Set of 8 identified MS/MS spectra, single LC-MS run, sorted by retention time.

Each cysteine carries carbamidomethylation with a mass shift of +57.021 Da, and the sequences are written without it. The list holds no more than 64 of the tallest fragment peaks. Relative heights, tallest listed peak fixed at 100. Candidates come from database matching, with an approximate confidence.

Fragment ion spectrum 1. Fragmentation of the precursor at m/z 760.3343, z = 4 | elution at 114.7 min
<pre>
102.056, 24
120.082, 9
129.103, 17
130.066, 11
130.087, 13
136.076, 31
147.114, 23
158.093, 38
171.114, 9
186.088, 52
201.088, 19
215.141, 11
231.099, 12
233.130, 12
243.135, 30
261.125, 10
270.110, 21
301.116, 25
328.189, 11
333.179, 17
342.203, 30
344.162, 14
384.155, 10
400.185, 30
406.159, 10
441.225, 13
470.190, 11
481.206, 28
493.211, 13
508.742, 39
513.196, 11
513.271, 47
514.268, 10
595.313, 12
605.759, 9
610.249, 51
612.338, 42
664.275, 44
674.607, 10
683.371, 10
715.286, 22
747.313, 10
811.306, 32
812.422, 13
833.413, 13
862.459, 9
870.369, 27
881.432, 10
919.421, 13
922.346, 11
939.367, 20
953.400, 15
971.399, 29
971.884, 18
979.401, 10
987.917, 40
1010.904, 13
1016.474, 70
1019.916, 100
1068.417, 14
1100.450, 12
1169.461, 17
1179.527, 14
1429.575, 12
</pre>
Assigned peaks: y18^2 = 1019.916, b2 = 186.088, int PPGNDE = 610.249, b5 = 513.271, y6 = 664.275, b6 = 612.338, y18-CH4SO^2 = 987.917, a2 = 158.093, y7 = 811.306, Y immonium = 136.076, b4 = 400.185, y17^2 = 971.399, int PPGND = 481.206, b3 = 301.116, E immonium = 102.056, y1 = 147.114, y12^2 = 715.286, y8 = 939.367, int AE = 201.088, y10 = 1169.461, y3 = 333.179, y1-H2O = 129.103, y9 = 1068.417, b8 = 812.422, y18-H2O^2 = 1010.904, y1-NH3 = 130.087, y4 = 493.211, int TE = 231.099, y12 = 1429.575, int PY-CO = 233.130, b6-NH3 = 595.313, y8^2 = 470.190, y8-NH3 = 922.346, int PGNDE = 513.196, y2-NH3^2 = 130.066, int DVL = 328.189, b7 = 683.371, int PGND = 384.155, y7^2 = 406.159, int PY = 261.125, b9-H2O = 881.432, y7-CH4SO = 747.313, int VA = 171.114
Peptide matches:
1. NADVLVAESTPPGNDEPYTEQM[Oxidation]GNCGEK: 99%

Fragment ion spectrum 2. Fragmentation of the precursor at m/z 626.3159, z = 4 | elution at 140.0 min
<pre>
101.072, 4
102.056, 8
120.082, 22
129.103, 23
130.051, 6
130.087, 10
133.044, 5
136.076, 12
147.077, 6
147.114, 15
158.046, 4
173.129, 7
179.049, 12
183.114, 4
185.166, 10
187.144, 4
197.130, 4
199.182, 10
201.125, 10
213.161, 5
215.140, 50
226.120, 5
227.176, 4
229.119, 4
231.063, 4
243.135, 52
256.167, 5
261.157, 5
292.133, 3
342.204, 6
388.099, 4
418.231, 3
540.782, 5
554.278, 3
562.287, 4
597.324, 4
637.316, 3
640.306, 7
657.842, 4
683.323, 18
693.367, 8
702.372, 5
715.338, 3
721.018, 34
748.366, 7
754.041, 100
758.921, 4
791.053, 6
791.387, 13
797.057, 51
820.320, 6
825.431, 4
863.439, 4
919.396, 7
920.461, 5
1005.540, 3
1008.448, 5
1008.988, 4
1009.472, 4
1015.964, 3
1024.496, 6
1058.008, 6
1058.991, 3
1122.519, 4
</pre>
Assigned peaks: y19^3 = 754.041, b2 = 243.135, y20^3 = 797.057, a2 = 215.140, y18^3 = 721.018, y1-H2O = 129.103, y17^3 = 683.323, y1 = 147.114, int EV-CO = 201.125, int VL-CO = 185.166, y1-NH3 = 130.087, E immonium = 102.056, y16^3 = 640.306, b3 = 342.204, int VL = 213.161, y2 = 261.157, C(cam) immonium = 133.044, int EV = 229.119, y14^3 = 554.278, y17-NH3^2 = 1015.964
Peptide matches:
1. IEVLEEELRLARDANSENCNK: 90%

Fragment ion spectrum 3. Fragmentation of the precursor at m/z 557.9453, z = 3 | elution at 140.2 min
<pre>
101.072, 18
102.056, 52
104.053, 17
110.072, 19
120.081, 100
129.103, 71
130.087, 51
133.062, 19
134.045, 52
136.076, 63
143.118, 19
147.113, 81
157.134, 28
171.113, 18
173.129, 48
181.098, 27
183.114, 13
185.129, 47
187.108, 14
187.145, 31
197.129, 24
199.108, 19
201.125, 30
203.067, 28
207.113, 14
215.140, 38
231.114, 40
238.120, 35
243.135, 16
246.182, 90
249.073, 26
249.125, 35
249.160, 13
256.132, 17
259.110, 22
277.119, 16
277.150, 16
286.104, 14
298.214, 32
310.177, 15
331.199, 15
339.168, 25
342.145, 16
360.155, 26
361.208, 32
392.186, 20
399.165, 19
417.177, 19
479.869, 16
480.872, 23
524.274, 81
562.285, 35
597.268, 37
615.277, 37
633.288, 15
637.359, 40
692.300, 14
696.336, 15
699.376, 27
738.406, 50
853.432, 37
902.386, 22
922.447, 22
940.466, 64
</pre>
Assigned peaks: F immonium = 120.081, y2 = 246.182, y1 = 147.113, y4 = 524.274, y1-H2O = 129.103, y8 = 940.466, Y immonium = 136.076, a1 = 102.056, y1-NH3 = 130.087, y6 = 738.406, int TV-CO = 173.129, y5 = 637.359, int TL = 215.140, y7 = 853.432, b6-H2O = 615.277, y10-NH3^2 = 562.285, a2 = 249.125, int TGP-H2O = 238.120, y3 = 361.208, int TL-CO = 187.145, int TV = 201.125, int SD = 203.067, int PT-H2O = 181.098, b3-H2O = 360.155, int TL-H2O = 197.129, y8-H2O = 922.447, b2-H2O = 259.110, int LYD = 392.186, b4-H2O = 417.177, int PT = 199.108, int PT-CO = 171.113, int TGP = 256.132, b2 = 277.119, b6 = 633.288, y5-H2O^2 = 310.177, int VS = 187.108, int TV-H2O = 183.114
Peptide matches:
1. EFTGPTVSDTLYDVK: 99%

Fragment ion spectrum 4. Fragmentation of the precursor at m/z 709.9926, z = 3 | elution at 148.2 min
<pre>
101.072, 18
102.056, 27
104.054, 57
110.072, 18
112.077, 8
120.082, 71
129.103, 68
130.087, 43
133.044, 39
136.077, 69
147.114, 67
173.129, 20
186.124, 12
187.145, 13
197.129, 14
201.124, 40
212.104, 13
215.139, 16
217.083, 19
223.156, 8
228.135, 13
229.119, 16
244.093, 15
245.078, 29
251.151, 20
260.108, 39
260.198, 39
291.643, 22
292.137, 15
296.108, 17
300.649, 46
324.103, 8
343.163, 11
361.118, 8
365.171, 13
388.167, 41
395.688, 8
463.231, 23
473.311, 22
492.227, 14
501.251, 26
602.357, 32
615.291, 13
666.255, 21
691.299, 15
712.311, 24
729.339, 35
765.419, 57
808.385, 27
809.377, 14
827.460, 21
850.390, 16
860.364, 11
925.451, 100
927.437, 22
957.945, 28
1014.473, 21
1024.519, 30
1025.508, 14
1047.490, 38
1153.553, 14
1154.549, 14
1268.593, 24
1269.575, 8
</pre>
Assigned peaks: y7 = 925.451, Y immonium = 136.077, y1-H2O = 129.103, y1 = 147.114, M immonium = 104.054, y6 = 765.419, y1-NH3 = 130.087, b3 = 388.167, int EV-CO = 201.124, b2 = 260.108, C(cam) immonium = 133.044, y2 = 260.198, b6 = 729.339, y5 = 602.357, y8 = 1024.519, int DE = 245.078, E immonium = 102.056, b4 = 501.251, y10 = 1268.593, b6-NH3 = 712.311, y7^2 = 463.231, y4 = 473.311, int DE-CO = 217.083, Q immonium = 101.072, int CY-CO = 296.108, int EV = 229.119, int EN = 244.093, y9 13C = 1154.549, y9 = 1153.553, int LN = 228.135, b5 = 615.291, int ENV = 343.163, int CY = 324.103, int NMD = 361.118
Peptide matches:
1. MQQLNNMDEVCYENVLK: 99%

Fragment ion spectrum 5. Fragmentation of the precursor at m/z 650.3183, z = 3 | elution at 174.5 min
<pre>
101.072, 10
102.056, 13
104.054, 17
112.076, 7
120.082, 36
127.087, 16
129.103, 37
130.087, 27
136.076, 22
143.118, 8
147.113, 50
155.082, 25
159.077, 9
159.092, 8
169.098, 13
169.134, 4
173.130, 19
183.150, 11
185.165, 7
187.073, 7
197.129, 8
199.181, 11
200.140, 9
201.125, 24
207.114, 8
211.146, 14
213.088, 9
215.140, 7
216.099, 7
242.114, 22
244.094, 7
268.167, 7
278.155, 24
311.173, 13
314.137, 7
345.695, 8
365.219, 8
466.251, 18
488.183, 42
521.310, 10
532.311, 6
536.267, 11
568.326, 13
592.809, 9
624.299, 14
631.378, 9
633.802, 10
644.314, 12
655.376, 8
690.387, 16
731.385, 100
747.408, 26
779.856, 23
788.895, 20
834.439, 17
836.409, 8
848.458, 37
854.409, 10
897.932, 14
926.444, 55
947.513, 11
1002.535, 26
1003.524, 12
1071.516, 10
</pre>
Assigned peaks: y12^2 = 731.385, y16^2 = 926.444, y1 = 147.113, b5 = 488.183, y1-H2O = 129.103, F immonium = 120.082, y1-NH3 = 130.087, b2 = 155.082, y2 = 278.155, b14^2 = 779.856, b3 = 242.114, y13^2 = 788.895, M immonium = 104.054, a2 = 127.087, y15^2 = 897.932, E immonium = 102.056, y9^2 = 568.326, precursor-H2O^3 = 644.314, Q immonium = 101.072, y14^2 = 854.409, int DP = 213.088
Peptide matches:
1. PGSMDPNDFLREAQIMK: 99%
Apparently also in the isolation window: PLPVNPTDPAVTGPDIFAK, 3+, precursor 650.36. Ions: b2 = 211.146, y3 = 365.219, b5 = 521.310, y6 = 690.387, y7 = 747.408, b8 = 834.439, y8 = 848.458, b10 = 1002.535

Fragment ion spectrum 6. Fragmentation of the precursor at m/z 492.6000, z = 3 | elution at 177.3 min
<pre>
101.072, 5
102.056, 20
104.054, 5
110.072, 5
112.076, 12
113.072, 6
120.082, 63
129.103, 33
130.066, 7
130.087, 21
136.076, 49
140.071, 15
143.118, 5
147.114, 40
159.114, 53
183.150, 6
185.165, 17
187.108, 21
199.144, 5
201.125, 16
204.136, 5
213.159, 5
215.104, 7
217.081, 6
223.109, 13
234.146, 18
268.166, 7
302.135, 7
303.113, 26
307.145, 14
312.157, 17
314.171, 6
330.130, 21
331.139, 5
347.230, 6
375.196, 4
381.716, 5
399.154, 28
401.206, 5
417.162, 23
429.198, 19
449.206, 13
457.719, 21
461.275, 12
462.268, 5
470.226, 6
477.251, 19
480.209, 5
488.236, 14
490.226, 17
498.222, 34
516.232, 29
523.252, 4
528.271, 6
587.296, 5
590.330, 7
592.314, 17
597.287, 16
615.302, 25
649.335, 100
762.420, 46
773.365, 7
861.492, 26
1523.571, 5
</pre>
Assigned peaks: y6 = 649.335, a2 = 159.114, y7 = 762.420, y1 = 147.114, b5-H2O = 498.222, y1-H2O = 129.103, b5 = 516.232, b4-H2O = 399.154, y8 = 861.492, int GMN = 303.113, b6 = 615.302, b4 = 417.162, b2 = 187.108, y1-NH3 = 130.087, int VDD = 330.130, int VDDV = 429.198, y2 = 234.146, y5 = 592.314, int VL-CO = 185.165, b6-H2O = 597.287, int LS = 201.125, a5 = 488.236, y4 = 461.275, int VD = 215.104, b3 = 302.135, y3 = 347.230, int DVV = 314.171, M immonium = 104.054, y7^2 = 381.716, int VL = 213.159, int VV = 199.144
Peptide matches:
1. SVDDVVVLGMNLSK: 99%

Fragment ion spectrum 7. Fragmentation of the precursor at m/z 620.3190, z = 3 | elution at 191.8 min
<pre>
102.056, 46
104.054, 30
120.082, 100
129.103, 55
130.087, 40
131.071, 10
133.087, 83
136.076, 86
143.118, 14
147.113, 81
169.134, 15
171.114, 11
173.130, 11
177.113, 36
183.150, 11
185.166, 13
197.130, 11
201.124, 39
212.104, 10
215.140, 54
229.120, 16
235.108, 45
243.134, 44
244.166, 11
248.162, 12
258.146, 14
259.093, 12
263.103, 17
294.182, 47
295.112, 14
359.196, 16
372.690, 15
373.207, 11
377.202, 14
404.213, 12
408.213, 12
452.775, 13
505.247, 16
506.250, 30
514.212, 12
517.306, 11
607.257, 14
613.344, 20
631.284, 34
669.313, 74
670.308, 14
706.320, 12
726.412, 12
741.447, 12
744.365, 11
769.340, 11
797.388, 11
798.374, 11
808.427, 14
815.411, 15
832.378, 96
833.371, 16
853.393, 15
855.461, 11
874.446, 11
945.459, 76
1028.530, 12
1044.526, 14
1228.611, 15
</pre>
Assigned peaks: y6 = 832.378, Y immonium = 136.076, y1 = 147.113, y7 = 945.459, y5 = 669.313, y1-H2O = 129.103, E immonium = 102.056, y1-NH3 = 130.087, b6 = 631.284, y4 = 506.250, y3-H2O = 359.196, b8 = 815.411, y8 = 1044.526, y3 = 377.202, b5-H2O = 514.212, y2 = 248.162, b7 = 744.365, b8-NH3 = 798.374, b8-H2O = 797.388
Peptide matches:
1. ACAQTVLAVLYYEETK: 99%

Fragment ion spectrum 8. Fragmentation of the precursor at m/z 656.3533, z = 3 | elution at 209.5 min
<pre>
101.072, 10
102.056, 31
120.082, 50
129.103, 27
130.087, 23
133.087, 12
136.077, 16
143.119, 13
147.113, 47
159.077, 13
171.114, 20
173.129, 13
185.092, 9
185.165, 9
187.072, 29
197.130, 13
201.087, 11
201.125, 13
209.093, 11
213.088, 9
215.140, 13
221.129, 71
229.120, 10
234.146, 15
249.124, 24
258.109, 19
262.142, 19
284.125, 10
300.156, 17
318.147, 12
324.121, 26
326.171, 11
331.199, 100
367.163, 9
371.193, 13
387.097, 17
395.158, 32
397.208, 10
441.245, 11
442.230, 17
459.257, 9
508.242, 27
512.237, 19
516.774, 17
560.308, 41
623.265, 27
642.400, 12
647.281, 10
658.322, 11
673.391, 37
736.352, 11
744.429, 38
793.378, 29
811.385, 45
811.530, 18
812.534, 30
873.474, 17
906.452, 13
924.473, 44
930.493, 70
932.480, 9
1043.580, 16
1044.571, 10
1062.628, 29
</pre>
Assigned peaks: y3 = 331.199, y4-H2O^2 = 221.129, y9 = 930.493, y1 = 147.113, b8 = 811.385, b9 = 924.473, y5 = 560.308, y7 = 744.429, y6 = 673.391, b4-H2O = 395.158, a1 = 102.056, b8-H2O = 793.378, int DA = 187.072, b5-H2O = 508.242, b6-H2O = 623.265, y1-H2O = 129.103, b3-H2O = 324.121, y1-NH3 = 130.087, int LG = 171.114, int GEA = 258.109, int PDALD = 512.237, int DAL = 300.156, y8 = 873.474, y4-NH3 = 442.230, y10 = 1043.580, y2 = 234.146, int DA-CO = 159.077, int LD-CO = 201.125, b9-H2O = 906.452, int LGEA = 371.193, int LT = 215.140, int LG-CO = 143.119, int LT-H2O = 197.130, int EA = 201.087, y4-H2O = 441.245, b2-H2O = 209.093, b7-H2O = 736.352, int PDAL = 397.208, int PDA = 284.125, Q immonium = 101.072, int LD = 229.120, int PD = 213.088, y4 = 459.257, int PS = 185.092
Peptide matches:
1. EPDALDLGILGEALTQPSK: 99%

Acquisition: Taxon: Homo sapiens. The sample: material: colorectal tissue, microdissected cells (FFPE); clinical group: adenoma. Proteins were cut into peptides with trypsin. Which fragmentation method? HCD.